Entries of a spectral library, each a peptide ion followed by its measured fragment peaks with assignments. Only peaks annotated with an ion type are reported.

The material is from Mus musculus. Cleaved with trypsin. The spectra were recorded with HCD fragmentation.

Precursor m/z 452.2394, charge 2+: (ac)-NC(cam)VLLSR
m/z:72.081; i:166; ion:Imm-V
m/z:86.097; i:606; ion:Imm-L/I
m/z:129.066; i:98; ion:a1
m/z:133.043; i:119; ion:Imm-C(cam)
m/z:175.119; i:263; ion:y1
m/z:262.151; i:280; ion:y2
m/z:299.081; i:110; ion:b2-H2O
m/z:300.064; i:135; ion:b2-NH3
m/z:317.091; i:118; ion:b2
m/z:375.235; i:418; ion:y3
m/z:488.318; i:1000; ion:y4
m/z:587.387; i:550; ion:y5
Match confidence: 85%